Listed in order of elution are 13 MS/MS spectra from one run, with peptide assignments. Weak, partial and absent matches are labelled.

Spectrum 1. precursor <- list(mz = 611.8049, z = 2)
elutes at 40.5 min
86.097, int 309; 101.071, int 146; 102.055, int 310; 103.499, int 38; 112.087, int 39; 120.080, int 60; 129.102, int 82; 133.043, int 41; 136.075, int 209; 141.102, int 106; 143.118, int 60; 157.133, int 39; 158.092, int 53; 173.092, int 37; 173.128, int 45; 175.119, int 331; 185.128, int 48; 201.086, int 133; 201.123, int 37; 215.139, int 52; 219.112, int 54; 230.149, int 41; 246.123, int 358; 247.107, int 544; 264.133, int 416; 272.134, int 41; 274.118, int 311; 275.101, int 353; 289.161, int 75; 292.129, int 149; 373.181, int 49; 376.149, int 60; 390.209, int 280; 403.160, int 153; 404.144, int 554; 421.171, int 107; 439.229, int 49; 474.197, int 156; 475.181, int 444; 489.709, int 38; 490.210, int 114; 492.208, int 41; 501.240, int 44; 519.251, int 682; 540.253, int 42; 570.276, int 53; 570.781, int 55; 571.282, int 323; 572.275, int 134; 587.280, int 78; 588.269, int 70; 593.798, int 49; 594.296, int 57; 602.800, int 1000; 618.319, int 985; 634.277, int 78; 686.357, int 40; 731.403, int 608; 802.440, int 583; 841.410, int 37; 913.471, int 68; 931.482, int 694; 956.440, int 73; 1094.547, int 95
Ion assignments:
ion	m/z
y1 +R	175.119
y2 +N	289.161
y3 +T	390.209
y4 +E	519.251
y5 +V	618.319
y6 +L	731.403
y7 +A	802.440
y8 +E	931.482
y9 +Y	1094.547
b2 +QY	292.129
b3 +E	421.171
b4 +A	492.208
y1-NH3	158.092
y2-NH3	272.134
y3-NH3	373.181
y4-H2O	501.240
y8-H2O	913.471
b2-H2O	274.118
b2-NH3	275.101
b3-H2O	403.160
b3-NH3	404.144
b4-H2O	474.197
b4-NH3	475.181
b5-H2O	587.280
b5-NH3	588.269
a1	101.071
a2	264.133
parent-H2O++	602.800
int(AL-CO)	157.133
int(EA-CO)	173.092
int(AL)	185.128
int(EA)	201.086
Imm-L/I	86.097
Imm-E	102.055
Imm-R-NH3	112.087
Imm-Y	136.075
Best candidate: QYEALVETNR
ID confidence: secure, 99%
Next best: n/a
Mods: none
Matched intensity: 78%
Neutral mass: 1221.595 Da

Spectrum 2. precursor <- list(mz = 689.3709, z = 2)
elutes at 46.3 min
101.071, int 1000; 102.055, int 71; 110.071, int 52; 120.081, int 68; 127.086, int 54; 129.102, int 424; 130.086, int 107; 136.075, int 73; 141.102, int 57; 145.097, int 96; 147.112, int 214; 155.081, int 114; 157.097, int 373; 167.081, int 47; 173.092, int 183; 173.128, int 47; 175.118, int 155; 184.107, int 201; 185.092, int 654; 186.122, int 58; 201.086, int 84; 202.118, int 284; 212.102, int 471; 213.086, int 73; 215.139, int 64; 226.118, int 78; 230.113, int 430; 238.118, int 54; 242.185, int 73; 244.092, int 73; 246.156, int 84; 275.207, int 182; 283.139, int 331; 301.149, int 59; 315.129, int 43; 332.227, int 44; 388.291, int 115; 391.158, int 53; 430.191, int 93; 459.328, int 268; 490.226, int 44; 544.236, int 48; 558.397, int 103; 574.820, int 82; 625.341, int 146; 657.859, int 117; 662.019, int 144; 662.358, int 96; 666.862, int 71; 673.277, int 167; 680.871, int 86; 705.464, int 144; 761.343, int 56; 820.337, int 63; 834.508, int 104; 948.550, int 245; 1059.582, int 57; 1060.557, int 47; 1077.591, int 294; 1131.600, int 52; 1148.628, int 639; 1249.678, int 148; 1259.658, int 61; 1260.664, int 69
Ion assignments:
ion	m/z
y1 +K	147.112
y2 +K	275.207
y3 +L	388.291
y4 +A	459.328
y5 +V	558.397
y6 +F	705.464
y7 +E	834.508
y8 +N	948.550
y9 +E	1077.591
y10 +A	1148.628
y10++	574.820
y11 +T	1249.678
y11++	625.341
b2 +[+57.0215]-AT	230.113
b3 +A	301.149
b4 +E	430.191
b5 +N	544.236
b6 +E	673.277
b7 +F	820.337
y1-H2O	129.102
y1-NH3	130.086
y9-H2O	1059.582
y9-NH3	1060.557
y10-NH3	1131.600
b2-H2O	212.102
b3-H2O	283.139
a1	101.071
a2	202.118
int(TA-CO)	145.097
int(TA-H2O)	155.081
int(TA)	173.092
int(AE)	201.086
int(LK)	242.185
int(EN)	244.092
int(AEN)	315.129
int(NEF)	391.158
int(NEFV)	490.226
Imm-E	102.055
Imm-F	120.081
Best candidate: [+57.0215]-ATAENEFVALKK
ID confidence: probable, 85%
Next best: n/a
Mods: carbamidomethylation on the N-terminus
Matched intensity: 72%
Neutral mass: 1376.727 Da

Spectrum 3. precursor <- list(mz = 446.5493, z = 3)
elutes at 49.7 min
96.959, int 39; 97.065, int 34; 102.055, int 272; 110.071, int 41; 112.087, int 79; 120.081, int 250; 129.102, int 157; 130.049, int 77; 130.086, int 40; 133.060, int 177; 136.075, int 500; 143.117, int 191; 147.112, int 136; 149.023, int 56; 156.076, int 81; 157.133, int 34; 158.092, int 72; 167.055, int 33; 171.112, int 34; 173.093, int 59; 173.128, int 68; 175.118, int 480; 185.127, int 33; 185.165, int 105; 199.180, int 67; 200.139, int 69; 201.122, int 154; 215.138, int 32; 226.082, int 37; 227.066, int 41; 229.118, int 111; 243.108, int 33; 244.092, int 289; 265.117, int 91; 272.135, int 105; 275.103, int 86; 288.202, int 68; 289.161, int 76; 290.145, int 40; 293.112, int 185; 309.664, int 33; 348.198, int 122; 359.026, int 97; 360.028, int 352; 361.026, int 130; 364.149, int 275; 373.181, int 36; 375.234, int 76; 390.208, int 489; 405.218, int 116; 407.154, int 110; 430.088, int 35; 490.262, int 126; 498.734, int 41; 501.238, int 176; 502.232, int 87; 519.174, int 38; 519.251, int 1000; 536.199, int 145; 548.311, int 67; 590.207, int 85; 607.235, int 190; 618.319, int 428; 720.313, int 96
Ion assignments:
ion	m/z
y1 +R	175.118
y2 +N	289.161
y3 +T	390.208
y4 +E	519.251
y5 +V	618.319
y5++	309.664
b2 +[+27.9949]-SQ	244.092
b3 +Y	407.154
b4 +E	536.199
b5 +A	607.235
b6 +L	720.313
y1-NH3	158.092
y2-NH3	272.135
y3-NH3	373.181
y4-H2O	501.238
b2-H2O	226.082
b2-NH3	227.066
b4-NH3	519.174
b5-NH3	590.207
int(AL-CO)	157.133
int(AL)	185.127
int(VE-CO)	201.122
int(VE)	229.118
int(YE-CO)	265.117
int(YE-H2O)	275.103
int(YE)	293.112
int(YEA)	364.149
Imm-E	102.055
Imm-R-NH3	112.087
Imm-Y	136.075
Best candidate: [+27.9949]-SQYEALVETNR
ID confidence: favoured, 65%
Next best: S[+27.9949]QYEALVETNR - outside chance, 20%
Too few site-determining ions to place the modification firmly.
Neutral mass: 1336.626 Da

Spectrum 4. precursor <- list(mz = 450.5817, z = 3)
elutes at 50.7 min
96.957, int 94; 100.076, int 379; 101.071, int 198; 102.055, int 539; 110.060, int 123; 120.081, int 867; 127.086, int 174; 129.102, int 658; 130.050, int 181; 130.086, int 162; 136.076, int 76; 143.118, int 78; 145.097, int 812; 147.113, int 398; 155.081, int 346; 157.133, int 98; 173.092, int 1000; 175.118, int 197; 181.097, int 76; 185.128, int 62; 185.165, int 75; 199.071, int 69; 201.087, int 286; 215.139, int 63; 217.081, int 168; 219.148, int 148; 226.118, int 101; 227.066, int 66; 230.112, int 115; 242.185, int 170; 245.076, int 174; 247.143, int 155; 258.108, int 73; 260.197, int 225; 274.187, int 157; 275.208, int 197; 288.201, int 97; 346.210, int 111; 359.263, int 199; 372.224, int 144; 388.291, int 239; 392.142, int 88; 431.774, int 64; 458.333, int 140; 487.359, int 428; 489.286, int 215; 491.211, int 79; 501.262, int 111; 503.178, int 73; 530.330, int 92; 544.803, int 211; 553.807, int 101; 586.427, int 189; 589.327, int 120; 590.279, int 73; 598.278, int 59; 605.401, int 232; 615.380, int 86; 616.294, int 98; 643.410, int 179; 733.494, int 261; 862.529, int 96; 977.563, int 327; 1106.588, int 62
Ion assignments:
ion	m/z
y1 +K	147.113
y2 +K	275.208
y3 +L	388.291
y4 +V	487.359
y5 +V	586.427
y6 +F	733.494
y7 +E	862.529
y7++	431.774
y8 +N[+0.9840]	977.563
y8++	489.286
y9++ +E	553.807
y10++ +A	589.327
b2 +AT	173.092
y1-H2O	129.102
y1-NH3	130.086
y9-H2O++	544.803
b2-H2O	155.081
b3-H2O	226.118
a2	145.097
int(AE)	201.087
int(EN[+0.9840]-CO)	217.081
int(FV-CO)	219.148
int(EN[+0.9840]-H2O)	227.066
int(LK)	242.185
int(EN[+0.9840])	245.076
int(FV)	247.143
int(FVV)	346.210
int(N[+0.9840]EF)	392.142
int(N[+0.9840]EFV)	491.211
Imm-E	102.055
Imm-F	120.081
Best candidate: ATAEN[+0.9840]EFVVLKK
ID confidence: secure, 99%
Next best: n/a
Mods: deamidation on N5
Matched intensity: 68%
Source protein: Keratin, type II cuticular Hb5 (KRT85, P78386)
Neutral mass: 1348.723 Da

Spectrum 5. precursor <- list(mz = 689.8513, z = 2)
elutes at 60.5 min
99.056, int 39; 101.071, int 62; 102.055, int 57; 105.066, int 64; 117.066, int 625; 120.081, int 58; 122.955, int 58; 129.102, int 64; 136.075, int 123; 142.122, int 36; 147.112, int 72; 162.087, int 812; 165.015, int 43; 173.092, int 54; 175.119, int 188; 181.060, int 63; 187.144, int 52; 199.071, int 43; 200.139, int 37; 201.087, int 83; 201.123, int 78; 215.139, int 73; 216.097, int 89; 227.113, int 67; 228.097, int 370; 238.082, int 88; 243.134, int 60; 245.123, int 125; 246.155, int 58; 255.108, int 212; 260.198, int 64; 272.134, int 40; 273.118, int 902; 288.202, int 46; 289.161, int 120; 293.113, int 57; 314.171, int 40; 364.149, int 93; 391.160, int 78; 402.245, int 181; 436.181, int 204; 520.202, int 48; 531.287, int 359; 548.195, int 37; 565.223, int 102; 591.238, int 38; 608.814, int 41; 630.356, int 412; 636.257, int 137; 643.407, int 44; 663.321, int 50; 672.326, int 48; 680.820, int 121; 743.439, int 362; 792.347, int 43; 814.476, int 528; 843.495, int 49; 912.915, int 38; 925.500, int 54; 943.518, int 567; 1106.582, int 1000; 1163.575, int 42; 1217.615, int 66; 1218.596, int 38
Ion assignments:
ion	m/z
y1 +R	175.119
y2 +N	289.161
y3 +I	402.245
y4 +E	531.287
y5 +V	630.356
y6 +L	743.439
y7 +A	814.476
y8 +E	943.518
y9 +Y	1106.582
b2 +[+57.0215]-SQ	273.118
b3 +Y	436.181
b4 +E	565.223
b5 +A	636.257
y2-NH3	272.134
y8-H2O	925.500
y10-NH3	1217.615
y10-H2O++	608.814
b2-H2O	255.108
b4-NH3	548.195
a1	117.066
a2	245.123
int(EA-CO)	173.092
int(EA)	201.087
int(EI-CO)	215.139
int(EI)	243.134
int(YE)	293.113
int(EAL)	314.171
int(YEA)	364.149
Imm-Q	101.071
Imm-E	102.055
Imm-Y	136.075
Best candidate: [+57.0215]-SQYEALVEINR
ID confidence: favoured, 75%
Next best: n/a
Neutral mass: 1377.688 Da

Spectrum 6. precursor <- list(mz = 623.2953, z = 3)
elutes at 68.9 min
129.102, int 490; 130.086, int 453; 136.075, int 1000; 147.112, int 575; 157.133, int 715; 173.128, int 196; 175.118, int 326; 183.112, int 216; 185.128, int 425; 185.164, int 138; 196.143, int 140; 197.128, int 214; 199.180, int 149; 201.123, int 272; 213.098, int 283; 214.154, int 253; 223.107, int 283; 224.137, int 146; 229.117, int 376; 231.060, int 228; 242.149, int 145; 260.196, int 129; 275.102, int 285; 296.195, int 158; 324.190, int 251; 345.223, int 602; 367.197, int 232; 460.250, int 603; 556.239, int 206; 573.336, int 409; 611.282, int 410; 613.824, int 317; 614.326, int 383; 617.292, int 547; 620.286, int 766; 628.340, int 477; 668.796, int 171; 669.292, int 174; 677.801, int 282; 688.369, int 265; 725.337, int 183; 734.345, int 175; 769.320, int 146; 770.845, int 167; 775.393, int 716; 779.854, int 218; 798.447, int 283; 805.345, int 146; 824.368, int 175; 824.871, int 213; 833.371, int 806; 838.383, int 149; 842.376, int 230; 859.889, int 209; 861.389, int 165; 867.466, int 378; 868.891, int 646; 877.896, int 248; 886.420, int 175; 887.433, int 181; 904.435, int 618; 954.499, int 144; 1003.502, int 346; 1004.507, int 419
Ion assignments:
ion	m/z
y1 +K	147.112
y3 +GY	367.197
y11++	677.801
y12++ +L	734.345
y14++ +SE	842.376
y15++ +A	877.896
b2 +LA	185.128
b14++	779.854
b15++ +Y	861.389
y1-H2O	129.102
y1-NH3	130.086
y11-H2O++	668.796
y11-NH3++	669.292
y12-H2O++	725.337
y14-H2O++	833.371
y15-H2O++	868.891
b14-H2O++	770.845
a2	157.133
parent-H2O+++	617.292
Imm-Y	136.075
Best candidate: LASELDHVQEVLEGYK and a calcium ion in place of two protons (+37.947 Da), position not fixed by the fragments
ID confidence: uncertain, 40%
Next best: n/a
Neutral mass: 1866.864 Da

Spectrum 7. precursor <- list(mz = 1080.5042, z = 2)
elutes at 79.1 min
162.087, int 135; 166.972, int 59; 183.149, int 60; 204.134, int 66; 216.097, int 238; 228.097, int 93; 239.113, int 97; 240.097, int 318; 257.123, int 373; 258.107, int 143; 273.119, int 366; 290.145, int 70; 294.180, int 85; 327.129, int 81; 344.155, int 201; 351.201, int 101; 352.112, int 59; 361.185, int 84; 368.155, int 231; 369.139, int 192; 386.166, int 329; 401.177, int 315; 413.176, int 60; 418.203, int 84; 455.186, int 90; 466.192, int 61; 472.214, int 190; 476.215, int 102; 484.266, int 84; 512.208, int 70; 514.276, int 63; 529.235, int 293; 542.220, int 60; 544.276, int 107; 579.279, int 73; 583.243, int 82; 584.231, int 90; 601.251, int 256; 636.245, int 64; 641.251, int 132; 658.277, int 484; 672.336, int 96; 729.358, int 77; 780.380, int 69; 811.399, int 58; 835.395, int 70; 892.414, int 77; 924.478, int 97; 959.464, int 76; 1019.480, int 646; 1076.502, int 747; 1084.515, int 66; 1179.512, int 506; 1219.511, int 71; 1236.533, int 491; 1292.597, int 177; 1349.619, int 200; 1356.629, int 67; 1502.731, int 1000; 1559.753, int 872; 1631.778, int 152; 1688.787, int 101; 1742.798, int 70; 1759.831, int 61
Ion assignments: none made
Best candidate: not identified
Neutral mass: 2158.994 Da

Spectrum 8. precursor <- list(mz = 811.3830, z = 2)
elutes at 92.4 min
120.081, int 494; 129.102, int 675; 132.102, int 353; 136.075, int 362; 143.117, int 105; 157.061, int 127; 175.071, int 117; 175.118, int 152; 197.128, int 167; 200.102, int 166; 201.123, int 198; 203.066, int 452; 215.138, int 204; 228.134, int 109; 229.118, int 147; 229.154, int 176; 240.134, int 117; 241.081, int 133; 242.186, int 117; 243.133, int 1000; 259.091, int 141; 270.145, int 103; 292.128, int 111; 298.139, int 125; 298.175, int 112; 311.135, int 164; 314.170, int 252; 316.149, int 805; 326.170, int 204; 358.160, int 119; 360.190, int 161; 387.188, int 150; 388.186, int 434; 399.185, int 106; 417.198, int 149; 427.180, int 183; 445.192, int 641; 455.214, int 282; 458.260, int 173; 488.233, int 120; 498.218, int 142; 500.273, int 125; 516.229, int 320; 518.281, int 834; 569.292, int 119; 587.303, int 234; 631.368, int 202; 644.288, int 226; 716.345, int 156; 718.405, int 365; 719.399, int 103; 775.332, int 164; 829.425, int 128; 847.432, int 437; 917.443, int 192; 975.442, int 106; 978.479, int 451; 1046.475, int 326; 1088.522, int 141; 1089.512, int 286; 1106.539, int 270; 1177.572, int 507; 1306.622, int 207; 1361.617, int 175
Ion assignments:
ion	m/z
y1 +L	132.102
y4 +KEE	518.281
y5 +L	631.368
y7 +ES	847.432
y8 +M	978.479
y9 +Q	1106.539
y10 +A	1177.572
y11 +E	1306.622
b2 +SD	203.066
b3 +L	316.149
b4 +E	445.192
b5 +A	516.229
b6 +Q	644.288
b7 +M	775.332
b12	1361.617
y2-H2O	243.133
y4-H2O	500.273
y7-H2O	829.425
y9-H2O	1088.522
y9-NH3	1089.512
b3-H2O	298.139
b4-H2O	427.180
b5-H2O	498.218
a2	175.071
a4	417.198
a5	488.233
int(AQ)	200.102
int(SL)	201.123
int(DL)	229.118
int(EE-H2O)	241.081
int(LK)	242.186
int(EE)	259.091
int(LEA)	314.170
int(DLE)	358.160
int(KEE)	387.188
int(ESLK)	458.260
Best candidate: SDLEAQMESLKEEL
ID confidence: secure, 99%
Next best: n/a
Mods: none
Matched intensity: 63%
Source protein: Keratin, type I cuticular Ha3-II (KRT33B, Q14525)
Neutral mass: 1620.751 Da

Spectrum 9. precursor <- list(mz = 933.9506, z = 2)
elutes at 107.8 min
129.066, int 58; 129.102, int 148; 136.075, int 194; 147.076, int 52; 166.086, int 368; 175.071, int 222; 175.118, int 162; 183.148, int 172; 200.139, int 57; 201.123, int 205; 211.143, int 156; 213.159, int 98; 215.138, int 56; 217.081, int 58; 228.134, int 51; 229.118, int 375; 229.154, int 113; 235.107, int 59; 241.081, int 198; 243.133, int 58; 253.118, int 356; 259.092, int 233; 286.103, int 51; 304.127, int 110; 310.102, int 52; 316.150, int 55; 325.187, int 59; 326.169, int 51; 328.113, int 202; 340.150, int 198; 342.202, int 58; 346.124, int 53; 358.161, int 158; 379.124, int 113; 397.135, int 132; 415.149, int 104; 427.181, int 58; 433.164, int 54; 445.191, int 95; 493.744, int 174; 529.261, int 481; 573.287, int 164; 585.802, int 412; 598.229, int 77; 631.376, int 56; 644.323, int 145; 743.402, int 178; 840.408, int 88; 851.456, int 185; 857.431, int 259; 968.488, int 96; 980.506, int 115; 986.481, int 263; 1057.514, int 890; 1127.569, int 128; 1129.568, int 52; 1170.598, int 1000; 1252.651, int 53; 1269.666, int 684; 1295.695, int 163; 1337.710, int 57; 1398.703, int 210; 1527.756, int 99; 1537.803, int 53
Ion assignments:
ion	m/z
y1 +F	166.086
y2 +S	253.118
y3 +S	340.150
y5 +EE	598.229
b5	573.287
b6 +A	644.323
b8 +NV	857.431
b9 +E	986.481
b9++	493.744
b10 +A	1057.514
b10++	529.261
b11 +L	1170.598
b11++	585.802
b12 +V	1269.666
b13 +E	1398.703
b14 +E	1527.756
y2-H2O	235.107
b8-NH3	840.408
b12-NH3	1252.651
int(SS-CO)	147.076
int(SS)	175.071
int(DL-CO)	201.123
int(LV)	213.159
int(LE-CO)	215.138
int(ES)	217.081
int(DL)	229.118
int(EE-H2O)	241.081
int(LE)	243.133
int(EE)	259.092
int(SDL)	316.150
int(EES-H2O)	328.113
int(LVE)	342.202
int(EES)	346.124
int(DLE)	358.161
int(SDLE)	445.191
Best candidate: KSDLEANVEALVEESSF
ID confidence: secure, 99%
Next best: n/a
Mods: none
Matched intensity: 73%
Source protein: Keratin, type II cuticular Hb5 (KRT85, P78386)
Neutral mass: 1865.887 Da

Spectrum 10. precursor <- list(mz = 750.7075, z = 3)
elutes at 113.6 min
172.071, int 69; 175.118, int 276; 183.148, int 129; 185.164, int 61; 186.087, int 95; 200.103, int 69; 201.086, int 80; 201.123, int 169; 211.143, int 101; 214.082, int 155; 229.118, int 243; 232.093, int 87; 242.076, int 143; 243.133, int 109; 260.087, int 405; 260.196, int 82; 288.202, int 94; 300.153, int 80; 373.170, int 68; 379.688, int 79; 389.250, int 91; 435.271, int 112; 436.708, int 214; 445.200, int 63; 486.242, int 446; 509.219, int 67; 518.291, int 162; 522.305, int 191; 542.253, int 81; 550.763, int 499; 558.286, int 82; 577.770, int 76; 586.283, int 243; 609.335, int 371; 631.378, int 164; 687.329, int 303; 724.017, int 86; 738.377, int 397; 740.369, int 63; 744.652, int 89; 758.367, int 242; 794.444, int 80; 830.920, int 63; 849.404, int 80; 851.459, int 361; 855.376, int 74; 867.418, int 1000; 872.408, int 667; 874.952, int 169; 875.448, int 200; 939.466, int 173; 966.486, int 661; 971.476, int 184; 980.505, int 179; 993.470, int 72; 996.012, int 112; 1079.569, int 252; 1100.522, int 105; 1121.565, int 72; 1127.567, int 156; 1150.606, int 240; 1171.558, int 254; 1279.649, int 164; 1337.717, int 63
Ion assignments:
ion	m/z
y1 +R	175.118
y2 +L	288.202
y3 +F	435.271
y4 +S	522.305
y5 +S	609.335
y6 +E	738.377
y7 +E	867.418
y8 +V	966.486
y9 +L	1079.569
y10 +A	1150.606
y11 +E	1279.649
b3 +K[+114.0317]SD	445.200
b4 +L	558.286
b5 +E	687.329
b6 +A	758.367
b6++	379.688
b7 +N	872.408
b7++	436.708
b8 +V	971.476
b8++	486.242
b9 +E	1100.522
b9++	550.763
b10 +A	1171.558
b10++	586.283
y7-H2O	849.404
b7-NH3	855.376
b9-NH3++	542.253
b10-NH3++	577.770
int(AN)	186.087
int(DL-CO)	201.123
int(DL)	229.118
Best candidate: K[+114.0317]SDLEANVEALVEESSFLR
ID confidence: favoured, 70%
Next best: n/a
Neutral mass: 2249.101 Da

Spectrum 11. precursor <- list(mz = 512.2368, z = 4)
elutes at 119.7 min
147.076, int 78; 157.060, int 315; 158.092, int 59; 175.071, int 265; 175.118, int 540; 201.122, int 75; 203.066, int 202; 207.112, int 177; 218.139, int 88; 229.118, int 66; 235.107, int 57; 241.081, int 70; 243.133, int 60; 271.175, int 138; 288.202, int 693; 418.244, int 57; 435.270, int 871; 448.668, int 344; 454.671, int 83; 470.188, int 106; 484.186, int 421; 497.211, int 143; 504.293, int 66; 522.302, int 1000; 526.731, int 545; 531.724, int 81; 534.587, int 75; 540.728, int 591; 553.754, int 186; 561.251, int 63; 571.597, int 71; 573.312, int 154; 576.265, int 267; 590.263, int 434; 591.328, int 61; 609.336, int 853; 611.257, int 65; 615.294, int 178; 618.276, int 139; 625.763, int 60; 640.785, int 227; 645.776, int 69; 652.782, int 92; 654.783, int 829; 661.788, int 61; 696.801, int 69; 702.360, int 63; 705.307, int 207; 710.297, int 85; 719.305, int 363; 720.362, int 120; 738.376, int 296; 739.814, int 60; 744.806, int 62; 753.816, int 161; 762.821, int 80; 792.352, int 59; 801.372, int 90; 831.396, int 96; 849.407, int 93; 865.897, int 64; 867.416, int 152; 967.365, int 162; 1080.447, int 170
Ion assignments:
ion	m/z
y1 +R	175.118
y2 +L	288.202
y3 +F	435.270
y3++	218.139
y4 +S	522.302
y5 +S	609.336
y6 +E	738.376
y7 +E	867.416
y14++	801.372
y15++ +E	865.897
b2 +SD	203.066
b9	967.365
b10 +L	1080.447
y1-NH3	158.092
y2-NH3	271.175
y3-NH3	418.244
y4-H2O	504.293
y5-H2O	591.328
y6-H2O	720.362
y7-H2O	849.407
a2	175.071
int(DL-CO)	201.122
int(SF-CO)	207.112
int(DL)	229.118
int(SF)	235.107
int(LE)	243.133
Best candidate: SDLEANVEALVEESSFLR plus a calcium ion in place of two protons (+37.947 Da), site not determined
ID confidence: probable, 90%
Next best: n/a
Source protein: Keratin, type II cuticular Hb5 (KRT85, P78386)
Neutral mass: 2044.918 Da

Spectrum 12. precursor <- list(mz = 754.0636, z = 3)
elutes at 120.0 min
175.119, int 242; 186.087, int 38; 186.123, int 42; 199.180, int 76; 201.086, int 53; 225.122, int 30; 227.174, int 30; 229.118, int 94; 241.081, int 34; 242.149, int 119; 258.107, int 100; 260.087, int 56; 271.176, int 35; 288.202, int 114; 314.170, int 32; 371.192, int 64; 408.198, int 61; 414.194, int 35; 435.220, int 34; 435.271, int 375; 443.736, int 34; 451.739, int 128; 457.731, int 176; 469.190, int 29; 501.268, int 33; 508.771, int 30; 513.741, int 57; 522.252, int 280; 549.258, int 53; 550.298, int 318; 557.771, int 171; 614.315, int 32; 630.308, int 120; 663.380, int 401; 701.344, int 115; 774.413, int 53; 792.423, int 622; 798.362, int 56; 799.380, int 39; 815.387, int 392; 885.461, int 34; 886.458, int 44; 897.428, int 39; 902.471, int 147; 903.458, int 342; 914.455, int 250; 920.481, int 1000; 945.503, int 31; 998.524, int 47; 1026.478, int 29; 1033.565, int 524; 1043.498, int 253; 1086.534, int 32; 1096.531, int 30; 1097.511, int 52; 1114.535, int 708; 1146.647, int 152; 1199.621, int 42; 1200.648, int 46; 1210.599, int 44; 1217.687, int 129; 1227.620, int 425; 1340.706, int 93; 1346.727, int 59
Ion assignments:
ion	m/z
y1 +R	175.119
y2 +L	288.202
y3 +F	435.271
y4 +D	550.298
y5 +I	663.380
y6 +E	792.423
y7 +Q	920.481
y8 +I	1033.565
y9 +L	1146.647
y10 +A	1217.687
y11 +E	1346.727
b4	501.268
b5 +E	630.308
b6 +A	701.344
b7 +N	815.387
b7++	408.198
b8 +V	914.455
b8++	457.731
b9 +E	1043.498
b9++	522.252
b10 +A	1114.535
b10++	557.771
b11 +L	1227.620
b11++	614.315
b12 +I	1340.706
y2-NH3	271.176
y6-H2O	774.413
y7-H2O	902.471
y7-NH3	903.458
y7-H2O++	451.739
y8-NH3++	508.771
b7-NH3	798.362
b8-NH3	897.428
b9-NH3	1026.478
b9-NH3++	513.741
b10-H2O	1096.531
b10-NH3	1097.511
b10-NH3++	549.258
b11-NH3	1210.599
a8	886.458
a10	1086.534
a11	1199.621
int(AN)	186.087
int(LI-CO)	199.180
int(EA)	201.086
int(LI)	227.174
int(DL)	229.118
int(IQ)	242.149
int(QE)	258.107
int(LEA)	314.170
int(IQE)	371.192
int(EANV)	414.194
Best candidate: K[+57.0215]SDLEANVEALIQEIDFLR
ID confidence: uncertain, 50%
Next best: [+57.0215]-KSDLEANVEALIQEIDFLR - outside chance, 35%
Too few site-determining ions to place the modification firmly.
Neutral mass: 2259.169 Da

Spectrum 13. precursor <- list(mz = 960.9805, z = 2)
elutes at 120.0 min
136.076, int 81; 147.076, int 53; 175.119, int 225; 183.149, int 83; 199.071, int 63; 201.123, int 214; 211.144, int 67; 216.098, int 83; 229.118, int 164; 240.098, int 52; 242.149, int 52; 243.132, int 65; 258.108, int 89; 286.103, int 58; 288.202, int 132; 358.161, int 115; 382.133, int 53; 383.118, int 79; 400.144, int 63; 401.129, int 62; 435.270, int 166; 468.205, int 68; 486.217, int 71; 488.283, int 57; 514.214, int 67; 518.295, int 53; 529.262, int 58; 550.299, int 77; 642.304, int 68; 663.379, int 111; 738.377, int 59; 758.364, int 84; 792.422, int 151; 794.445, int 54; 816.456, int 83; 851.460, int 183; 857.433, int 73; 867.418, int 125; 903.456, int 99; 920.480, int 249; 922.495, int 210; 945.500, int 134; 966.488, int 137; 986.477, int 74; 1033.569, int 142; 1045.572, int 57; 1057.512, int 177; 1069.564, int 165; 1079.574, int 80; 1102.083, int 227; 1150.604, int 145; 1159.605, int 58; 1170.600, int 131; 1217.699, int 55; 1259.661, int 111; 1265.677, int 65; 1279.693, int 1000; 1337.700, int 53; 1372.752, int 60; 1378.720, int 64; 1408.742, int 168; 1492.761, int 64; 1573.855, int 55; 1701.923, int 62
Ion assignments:
ion	m/z
y1 +R	175.119
y2 +L	288.202
y3 +F	435.270
y6 +ESS	738.377
y7 +E	867.418
y8 +V	966.488
y9 +L	1079.574
y10 +A	1150.604
y12 +VE	1378.720
y13 +N	1492.761
b2 +DL	229.118
b3 +E	358.161
b6 +ANV	642.304
a2	201.123
Best candidate: DLEANVEALVEESSFLR
ID confidence: secure, 99%
Next best: n/a
Mods: none
Matched intensity: 24%
Source protein: Keratin, type II cuticular Hb5 (KRT85, P78386)
Neutral mass: 1919.946 Da

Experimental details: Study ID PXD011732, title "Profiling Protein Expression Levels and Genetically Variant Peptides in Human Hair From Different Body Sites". Taxon: Homo sapiens. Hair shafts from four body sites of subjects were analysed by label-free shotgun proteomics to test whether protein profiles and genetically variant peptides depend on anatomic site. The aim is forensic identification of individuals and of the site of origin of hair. Digested with trypsin. Fragmentation by HCD; spectra measured on Q Exactive.